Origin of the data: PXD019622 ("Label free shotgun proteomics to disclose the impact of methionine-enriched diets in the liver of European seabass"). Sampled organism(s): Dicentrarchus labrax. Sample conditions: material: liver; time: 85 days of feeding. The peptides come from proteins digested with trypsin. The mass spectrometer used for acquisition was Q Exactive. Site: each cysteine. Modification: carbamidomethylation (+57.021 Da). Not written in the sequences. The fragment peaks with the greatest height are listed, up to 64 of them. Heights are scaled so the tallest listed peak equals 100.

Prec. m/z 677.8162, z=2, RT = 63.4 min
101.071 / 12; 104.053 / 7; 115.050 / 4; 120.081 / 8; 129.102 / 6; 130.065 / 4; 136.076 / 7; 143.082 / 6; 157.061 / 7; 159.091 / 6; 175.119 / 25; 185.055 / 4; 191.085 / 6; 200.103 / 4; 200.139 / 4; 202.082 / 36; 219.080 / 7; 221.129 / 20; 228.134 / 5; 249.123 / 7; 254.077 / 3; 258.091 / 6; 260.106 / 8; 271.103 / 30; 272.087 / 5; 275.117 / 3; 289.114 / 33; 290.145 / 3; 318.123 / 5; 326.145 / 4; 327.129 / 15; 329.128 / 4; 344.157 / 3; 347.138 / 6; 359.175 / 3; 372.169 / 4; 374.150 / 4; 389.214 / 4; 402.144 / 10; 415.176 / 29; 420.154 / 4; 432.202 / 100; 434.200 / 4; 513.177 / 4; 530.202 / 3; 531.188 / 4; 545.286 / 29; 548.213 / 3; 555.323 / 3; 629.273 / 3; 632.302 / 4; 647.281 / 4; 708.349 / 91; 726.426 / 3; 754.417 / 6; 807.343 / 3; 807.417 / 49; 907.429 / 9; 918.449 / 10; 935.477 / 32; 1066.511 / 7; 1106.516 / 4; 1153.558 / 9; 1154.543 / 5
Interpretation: SNSMQVYIPCR, 99%
Modified residues: only the fixed ones
Formula: C56H91N17O18S2
Organism: Dicentrarchus labrax
Peak annotations: [(175.119, "y1"), (432.202, "y3"), (545.286, "y4"), (708.349, "y5"), (807.417, "y6"), (935.477, "y7"), (1066.511, "y8"), (1153.558, "y9"), (202.082, "b2"), (289.114, "b3"), (420.154, "b4"), (548.213, "b5"), (647.281, "b6"), (318.123, "y2-NH3"), (415.176, "y3-NH3"), (918.449, "y7-NH3"), (185.055, "b2-NH3"), (271.103, "b3-H2O"), (272.087, "b3-NH3"), (402.144, "b4-H2O"), (530.202, "b5-H2O"), (531.188, "b5-NH3"), (629.273, "b6-H2O"), (191.085, "internal SM-CO"), (200.139, "internal QV-CO"), (219.080, "internal SM"), (228.134, "internal QV"), (258.091, "internal PC"), (260.106, "internal MQ"), (329.128, "internal SMQ-H2O"), (347.138, "internal SMQ"), (359.175, "internal MQV"), (101.071, "Q immonium"), (104.053, "M immonium"), (136.076, "Y immonium")]